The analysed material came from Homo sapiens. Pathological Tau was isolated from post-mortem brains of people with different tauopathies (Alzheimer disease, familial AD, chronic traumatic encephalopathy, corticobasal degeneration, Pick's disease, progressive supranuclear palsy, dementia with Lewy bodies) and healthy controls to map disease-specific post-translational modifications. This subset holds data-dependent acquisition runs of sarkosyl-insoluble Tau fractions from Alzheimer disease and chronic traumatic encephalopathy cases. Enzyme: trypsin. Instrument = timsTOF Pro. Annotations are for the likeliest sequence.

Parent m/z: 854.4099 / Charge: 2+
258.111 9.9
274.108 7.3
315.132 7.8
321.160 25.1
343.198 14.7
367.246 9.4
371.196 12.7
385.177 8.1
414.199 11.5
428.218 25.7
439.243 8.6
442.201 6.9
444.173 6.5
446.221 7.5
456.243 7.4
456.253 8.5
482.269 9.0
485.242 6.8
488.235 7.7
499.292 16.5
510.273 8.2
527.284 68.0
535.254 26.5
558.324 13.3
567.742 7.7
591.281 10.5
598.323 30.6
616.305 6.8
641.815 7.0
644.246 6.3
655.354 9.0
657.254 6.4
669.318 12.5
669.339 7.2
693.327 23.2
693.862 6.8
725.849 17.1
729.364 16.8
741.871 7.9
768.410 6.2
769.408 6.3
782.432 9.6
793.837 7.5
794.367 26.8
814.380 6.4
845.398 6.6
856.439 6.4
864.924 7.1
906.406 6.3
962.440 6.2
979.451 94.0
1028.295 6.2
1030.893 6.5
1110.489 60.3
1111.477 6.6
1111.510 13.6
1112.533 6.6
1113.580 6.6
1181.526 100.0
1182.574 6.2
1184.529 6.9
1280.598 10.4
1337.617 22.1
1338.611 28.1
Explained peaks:
258.11: b3
321.16: y2
343.20: a4
371.20: b4
428.22: b5
499.29: a6
527.28: b6
535.25: y4
598.32: b7
669.32: y13 2+
693.33: y6
725.85: y14 2+
729.36: b8
794.37: y7
845.40: precursor-H2O 2+
962.44: y9-NH3
979.45: y9
1110.49: y10
1181.53: y11
1280.60: y12
1337.62: y13
1338.61: y13 isotope
Proposed peptide: AADIGVAMGQTGTDVC[+71.0371]K
Match confidence: 99%
PTMs: propionamide on C16
Calculated mass: 1706.7968 Da
Error: +5.0 ppm
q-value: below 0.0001
Source protein: Calcium-transporting ATPase type 2C member 1 (ATP2C1, P98194)
Species: Homo sapiens
Measured neutral mass: 1706.805 Da